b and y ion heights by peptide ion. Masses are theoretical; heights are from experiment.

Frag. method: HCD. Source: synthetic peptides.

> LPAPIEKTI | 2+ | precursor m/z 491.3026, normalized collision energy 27
132.102 -> 8 "y1"
211.144 -> 41 "b2"
233.150 -> 15 "y2"
282.181 -> 29 "b3"
350.716 -> 53 "y6 2+"
361.245 -> 8 "y3"
379.234 -> 3 "b4"
386.234 -> 13 "y7 2+"
425.755 -> 14 "b8 2+"
434.761 -> 100 "y8 2+"
490.287 -> 9 "y4"
492.318 -> 2 "b5"
603.371 -> 6 "y5"
621.361 -> 4 "b6"
700.424 -> 94 "y6"
749.456 -> 13 "b7"
771.461 -> 40 "y7"
850.503 -> 3 "b8"
868.514 -> 22 "y8"

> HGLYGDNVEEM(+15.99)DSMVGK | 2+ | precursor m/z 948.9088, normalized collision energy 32
147.113 -> 22 "y1"
195.088 -> 100 "b2"
204.134 -> 99 "y2"
303.203 -> 55 "y3"
308.172 -> 63 "b3"
428.701 -> 3 "b8 2+"
434.243 -> 15 "y4"
471.235 -> 32 "b4"
493.222 -> 6 "b9 2+"
521.275 -> 33 "y5"
528.257 -> 11 "b5"
557.744 -> 8 "b10 2+"
631.261 -> 4 "b11 2+"
636.302 -> 10 "y6"
643.283 -> 27 "b6"
732.291 -> 11 "b13 2+"
757.326 -> 18 "b7"
783.338 -> 6 "y7"
856.395 -> 43 "b8"
912.380 -> 10 "y8"
985.437 -> 35 "b9"
1041.423 -> 12 "y9"
1114.480 -> 31 "b10"
1254.534 -> 7 "y11"
1261.515 -> 3 "b11"
1369.561 -> 4 "y12"
1376.542 -> 6 "b12"
1426.583 -> 10 "y13"
1463.574 -> 6 "b13"
1589.646 -> 7 "y14"
1594.615 -> 7 "b14"
1693.683 -> 6 "b15"

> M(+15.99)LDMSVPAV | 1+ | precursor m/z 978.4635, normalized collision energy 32
189.123 -> 1 "y2"
261.127 -> 51 "b2"
286.176 -> 29 "y3"
376.154 -> 100 "b3"
385.245 -> 7 "y4"
507.194 -> 27 "b4"
594.226 -> 13 "b5"
693.295 -> 4 "b6"

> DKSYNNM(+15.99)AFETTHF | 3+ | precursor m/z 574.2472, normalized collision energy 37
166.084 -> 3 "b3 2+"
166.086 -> 3 "y1"
244.129 -> 16 "b2"
303.145 -> 100 "y2"
331.161 -> 6 "b3"
361.659 -> 15 "b6 2+"
404.193 -> 26 "y3"
435.177 -> 14 "b7 2+"
494.225 -> 7 "b4"
505.241 -> 27 "y4"
608.267 -> 14 "b5"
634.283 -> 39 "y5"
722.310 -> 31 "b6"
781.352 -> 28 "y6"
852.389 -> 18 "y7"

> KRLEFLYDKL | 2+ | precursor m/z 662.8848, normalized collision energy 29
132.102 -> 4 "y1"
260.197 -> 34 "y2"
375.224 -> 10 "y3"
394.245 -> 5 "b6 2+"
527.330 -> 8 "b4"
533.290 -> 16 "b8 2+"
538.287 -> 5 "y4"
597.338 -> 44 "b9 2+"
674.398 -> 10 "b5"
787.482 -> 35 "b6"
798.440 -> 6 "y6"
950.546 -> 45 "b7"
1065.573 -> 100 "b8"

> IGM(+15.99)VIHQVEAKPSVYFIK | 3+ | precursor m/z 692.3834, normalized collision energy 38
147.113 -> 84 "y1"
171.113 -> 24 "b2"
260.197 -> 42 "y2"
318.148 -> 42 "b3"
407.265 -> 30 "y3"
417.217 -> 25 "b4"
427.245 -> 18 "y7 2+"
570.329 -> 28 "y4"
667.360 -> 17 "b6"
669.397 -> 10 "y5"
756.429 -> 20 "y6"
773.425 -> 17 "y13 2+"
795.418 -> 22 "b7"
853.482 -> 100 "y7"
894.487 -> 10 "b8"
1023.529 -> 14 "b9"
1052.614 -> 11 "y9"
1094.566 -> 18 "b10"
1181.656 -> 16 "y10"
1280.725 -> 16 "y11"

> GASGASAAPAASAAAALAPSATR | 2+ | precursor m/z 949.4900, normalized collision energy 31
129.066 -> 1 "b2"
175.119 -> 3 "y1"
216.098 -> 6 "b3"
273.119 -> 3 "b4"
276.167 -> 1 "y2"
344.156 -> 8 "b5"
347.204 -> 2 "y3"
431.188 -> 4 "b6"
434.236 -> 1 "y4"
502.226 -> 11 "b7"
531.289 -> 29 "y5"
573.263 -> 12 "b8"
602.326 -> 18 "y6"
663.362 -> 6 "y15 2+"
670.315 -> 1 "b9"
698.881 -> 1 "y16 2+"
715.410 -> 8 "y7"
741.353 -> 1 "b10"
786.447 -> 10 "y8"
812.390 -> 2 "b11"
857.484 -> 8 "y9"
899.422 -> 1 "b12"
928.521 -> 9 "y10"
970.459 -> 1 "b13"
999.558 -> 7 "y11"
1041.496 -> 1 "b14"
1086.590 -> 12 "y12"
1112.533 -> 1 "b15"
1157.627 -> 7 "y13"
1228.664 -> 4 "y14"
1296.654 -> 1 "b17"
1325.717 -> 100 "y15"
1396.754 -> 16 "y16"
1467.791 -> 6 "y17"
1554.823 -> 4 "y18"

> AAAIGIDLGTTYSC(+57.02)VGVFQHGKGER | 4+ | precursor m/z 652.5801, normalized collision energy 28
143.081 -> 42 "b2"
175.119 -> 22 "y1"
214.119 -> 67 "b3"
327.203 -> 20 "b4"
384.224 -> 15 "b5"
458.563 -> 10 "y12 3+"
479.746 -> 14 "y8 2+"
529.281 -> 10 "y9 2+"
546.299 -> 24 "y5"
557.791 -> 85 "y10 2+"
607.325 -> 51 "y11 2+"
612.335 -> 15 "b7"
628.300 -> 16 "y17 3+"
683.358 -> 13 "y6"
687.341 -> 53 "y12 2+"
730.857 -> 100 "y13 2+"
782.441 -> 19 "b9"
811.417 -> 11 "y7"
812.388 -> 64 "y14 2+"
822.413 -> 23 "y23 3+"
862.912 -> 37 "y15 2+"
913.436 -> 26 "y16 2+"
941.947 -> 71 "y17 2+"
958.485 -> 21 "y8"
1056.002 -> 21 "y19 2+"
1057.554 -> 10 "y9"

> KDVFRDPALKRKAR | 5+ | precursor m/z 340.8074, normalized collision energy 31
175.119 -> 20 "y1"
220.154 -> 1 "y5 3+"
244.129 -> 1 "b2"
246.156 -> 6 "y2"
257.849 -> 2 "y6 3+"
265.680 -> 7 "y4 2+"
281.528 -> 1 "y7 3+"
313.879 -> 57 "y8 3+"
323.687 -> 2 "b5 2+"
329.727 -> 51 "y5 2+"
343.198 -> 1 "b3"
374.251 -> 11 "y3"
381.201 -> 17 "b6 2+"
386.269 -> 96 "y6 2+"
404.255 -> 7 "y10 3+"
421.788 -> 100 "y7 2+"
429.727 -> 2 "b7 2+"
442.926 -> 1 "b11 3+"
453.277 -> 71 "y11 3+"
465.246 -> 1 "b8 2+"
470.314 -> 34 "y8 2+"
486.300 -> 6 "y12 3+"
527.828 -> 3 "y9 2+"
761.394 -> 1 "b6"

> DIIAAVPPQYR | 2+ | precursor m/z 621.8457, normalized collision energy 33
175.119 -> 4 "y1"
229.118 -> 21 "b2"
330.677 -> 5 "y5 2+"
338.182 -> 1 "y2"
342.202 -> 17 "b3"
413.239 -> 18 "b4"
484.277 -> 12 "b5"
563.294 -> 4 "y4"
583.345 -> 1 "b6"
660.346 -> 100 "y5"
759.415 -> 22 "y6"
830.452 -> 28 "y7"
901.489 -> 37 "y8"
1014.573 -> 6 "y9"

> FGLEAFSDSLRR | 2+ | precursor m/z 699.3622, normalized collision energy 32
175.119 -> 100 "y1"
205.097 -> 39 "b2"
318.181 -> 34 "b3"
331.220 -> 4 "y2"
367.201 -> 5 "y6 2+"
440.735 -> 9 "y7 2+"
444.304 -> 2 "y3"
447.224 -> 23 "b4"
476.254 -> 79 "y8 2+"
518.261 -> 21 "b5"
531.336 -> 96 "y4"
540.775 -> 25 "y9 2+"
597.317 -> 28 "y10 2+"
625.828 -> 35 "y11 2+"
646.363 -> 7 "y5"
665.329 -> 10 "b6"
733.395 -> 18 "y6"
867.388 -> 17 "b8"
880.464 -> 15 "y7"
951.501 -> 13 "y8"
1080.543 -> 8 "y9"
1193.627 -> 2 "y10"
1223.605 -> 22 "b11"
1250.649 -> 2 "y11"

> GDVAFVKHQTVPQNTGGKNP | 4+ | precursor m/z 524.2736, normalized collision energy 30
116.071 -> 66 "y1"
173.056 -> 15 "b2"
230.114 -> 28 "y2"
272.124 -> 63 "b3"
287.153 -> 14 "y6 2+"
343.161 -> 28 "b4"
408.204 -> 31 "y8 2+"
415.230 -> 19 "y4"
427.231 -> 11 "b12 3+"
472.251 -> 100 "y5"
490.230 -> 14 "b5"
506.265 -> 18 "y10 2+"
542.283 -> 18 "b10 2+"
573.299 -> 32 "y6"
589.298 -> 11 "b6"
591.817 -> 71 "b11 2+"
640.343 -> 48 "b12 2+"
641.346 -> 9 "y18 3+"
687.342 -> 24 "y7"
704.373 -> 55 "b13 2+"
753.395 -> 14 "y14 2+"
761.394 -> 29 "b14 2+"
815.401 -> 20 "y8"
1182.627 -> 24 "b11"